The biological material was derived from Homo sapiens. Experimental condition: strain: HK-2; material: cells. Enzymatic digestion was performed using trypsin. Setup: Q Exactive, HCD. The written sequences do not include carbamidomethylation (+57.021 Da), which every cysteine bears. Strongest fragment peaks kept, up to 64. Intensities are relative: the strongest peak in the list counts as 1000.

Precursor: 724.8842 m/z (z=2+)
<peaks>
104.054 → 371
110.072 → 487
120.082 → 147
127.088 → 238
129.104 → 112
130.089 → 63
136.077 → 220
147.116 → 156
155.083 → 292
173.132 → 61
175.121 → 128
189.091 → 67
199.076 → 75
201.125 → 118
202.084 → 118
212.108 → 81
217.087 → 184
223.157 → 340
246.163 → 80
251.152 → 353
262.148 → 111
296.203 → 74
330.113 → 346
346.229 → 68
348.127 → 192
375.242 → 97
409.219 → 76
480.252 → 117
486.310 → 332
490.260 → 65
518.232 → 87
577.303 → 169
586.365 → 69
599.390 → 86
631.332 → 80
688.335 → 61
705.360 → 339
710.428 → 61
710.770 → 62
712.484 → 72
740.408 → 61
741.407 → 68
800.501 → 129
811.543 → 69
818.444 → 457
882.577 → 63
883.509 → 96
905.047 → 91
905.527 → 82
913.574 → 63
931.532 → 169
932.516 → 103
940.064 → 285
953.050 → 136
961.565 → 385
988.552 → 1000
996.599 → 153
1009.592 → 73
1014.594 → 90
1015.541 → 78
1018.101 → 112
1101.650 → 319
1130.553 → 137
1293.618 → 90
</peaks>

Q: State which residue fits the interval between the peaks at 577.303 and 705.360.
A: The gap equals 128.057 and corresponds to glutamine (Q), which has a residue mass of 128.059.

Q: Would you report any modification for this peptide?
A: Negative.

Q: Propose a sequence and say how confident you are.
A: DTMLGLLQSDLSR, probability 99%

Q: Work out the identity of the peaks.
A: y_9 = 988.552, y_7 = 818.444, immonium M = 104.054, b_3-H2O = 330.113, y_6 = 705.360, y_10 = 1101.650, b_3 = 348.127, b_2 = 217.087, y_5 = 577.303, y_8 = 931.532, y_1 = 175.121, y_3 = 375.242, b_5 = 518.232, b_2-H2O = 199.076, a_2 = 189.091, y_4 = 490.260, y_6-NH3 = 688.335

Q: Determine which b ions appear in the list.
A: b2, b3 and b5.

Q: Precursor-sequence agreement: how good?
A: Calc. m/z 724.8743, error +13.6 ppm.